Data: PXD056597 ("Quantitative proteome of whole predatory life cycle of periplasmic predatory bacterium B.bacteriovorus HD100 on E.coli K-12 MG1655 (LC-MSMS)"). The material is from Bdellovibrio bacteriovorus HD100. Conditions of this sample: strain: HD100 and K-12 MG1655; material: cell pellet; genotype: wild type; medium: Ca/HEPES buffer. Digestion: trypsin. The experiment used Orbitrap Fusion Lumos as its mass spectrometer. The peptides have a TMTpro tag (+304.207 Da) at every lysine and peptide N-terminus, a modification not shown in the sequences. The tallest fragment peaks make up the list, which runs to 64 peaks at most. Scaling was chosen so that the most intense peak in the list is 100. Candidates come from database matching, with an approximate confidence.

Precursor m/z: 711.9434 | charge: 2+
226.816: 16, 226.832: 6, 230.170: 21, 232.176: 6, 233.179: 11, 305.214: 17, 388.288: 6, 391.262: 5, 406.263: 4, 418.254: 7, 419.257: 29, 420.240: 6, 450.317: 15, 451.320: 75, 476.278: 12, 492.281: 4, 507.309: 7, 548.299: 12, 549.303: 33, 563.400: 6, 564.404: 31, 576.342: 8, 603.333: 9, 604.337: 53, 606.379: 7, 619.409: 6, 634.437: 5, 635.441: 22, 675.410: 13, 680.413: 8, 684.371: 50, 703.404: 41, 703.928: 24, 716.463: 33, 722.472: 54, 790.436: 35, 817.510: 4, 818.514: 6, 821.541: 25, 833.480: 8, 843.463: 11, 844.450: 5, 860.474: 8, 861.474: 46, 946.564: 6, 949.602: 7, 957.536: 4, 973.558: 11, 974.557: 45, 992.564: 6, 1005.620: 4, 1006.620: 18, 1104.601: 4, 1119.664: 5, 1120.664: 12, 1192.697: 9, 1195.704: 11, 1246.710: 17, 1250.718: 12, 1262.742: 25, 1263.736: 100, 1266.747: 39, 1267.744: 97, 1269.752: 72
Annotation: tag ion = 305.214 | b1 = 406.263 | y1 = 451.320 | b2 = 507.309 | b3 = 606.379 | y3 = 619.409 | y4 = 716.463 | y5 = 817.510
Putative peptide: TTVTPPAK (fairly confident)
Elemental formula: C52[13C]14H113N11[15N]4O18; Share of listed intensity explained: 12%; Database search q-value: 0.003; Protein match: Putative soluble lytic transglycosylase (mltE, Q6MNV6); Location: 219-226; Organism: Bdellovibrio bacteriovorus; Neutral mass: 1421.872 Da; Order not shown by the fragments: P6-A7
Probably co-isolated: NGQVSAIK (2+, m/z 712.94): b2 = 476.278 | y2 = 564.404 | b3 = 604.337 | y3 = 635.441 | b4 = 703.404 | y4 = 722.472 | b5 = 790.436 | y5 = 821.541 | b6 = 861.474 | y6 = 949.602 | b7 = 974.557 | y7 = 1006.620